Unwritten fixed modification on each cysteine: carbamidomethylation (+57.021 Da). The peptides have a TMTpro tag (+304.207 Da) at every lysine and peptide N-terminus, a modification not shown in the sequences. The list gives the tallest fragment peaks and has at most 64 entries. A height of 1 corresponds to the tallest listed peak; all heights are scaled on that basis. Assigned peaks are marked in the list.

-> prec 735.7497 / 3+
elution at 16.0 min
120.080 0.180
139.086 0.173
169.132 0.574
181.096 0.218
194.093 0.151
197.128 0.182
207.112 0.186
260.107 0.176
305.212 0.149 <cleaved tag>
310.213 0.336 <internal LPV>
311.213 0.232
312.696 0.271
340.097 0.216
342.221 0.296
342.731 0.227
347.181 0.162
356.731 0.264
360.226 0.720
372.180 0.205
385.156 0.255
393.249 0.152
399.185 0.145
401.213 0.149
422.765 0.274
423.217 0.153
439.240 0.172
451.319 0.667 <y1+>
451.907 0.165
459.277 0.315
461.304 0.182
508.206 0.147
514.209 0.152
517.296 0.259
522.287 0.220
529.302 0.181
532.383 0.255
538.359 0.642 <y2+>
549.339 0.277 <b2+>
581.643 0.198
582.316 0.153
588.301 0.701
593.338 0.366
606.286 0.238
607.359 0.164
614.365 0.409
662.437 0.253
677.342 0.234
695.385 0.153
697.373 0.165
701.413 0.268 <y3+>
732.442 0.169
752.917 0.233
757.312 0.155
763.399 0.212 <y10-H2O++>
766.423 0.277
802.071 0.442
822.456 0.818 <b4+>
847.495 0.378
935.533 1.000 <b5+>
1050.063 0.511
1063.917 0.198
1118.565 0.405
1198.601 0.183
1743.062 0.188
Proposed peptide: LMLCLPVLEMYSK
Probability: 0.99
Mods: only the fixed ones; Calculated mass: 2204.2268 Da; Mass error: +0.2 ppm; Backbone bonds with an ion: 6 of 12; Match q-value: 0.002; Protein match: Exocyst complex component 6B (EXOC6B, Q9Y2D4); Position in protein: 134-146; Observed mass: 2204.227 Da

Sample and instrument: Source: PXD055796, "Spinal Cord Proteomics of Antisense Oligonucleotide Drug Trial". Organism: Homo sapiens. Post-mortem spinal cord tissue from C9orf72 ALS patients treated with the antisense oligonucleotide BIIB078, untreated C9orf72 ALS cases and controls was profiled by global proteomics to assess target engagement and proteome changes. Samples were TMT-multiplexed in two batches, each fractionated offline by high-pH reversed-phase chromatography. Digestion: trypsin. Spectra from Orbitrap Astral, fragmentation method HCD.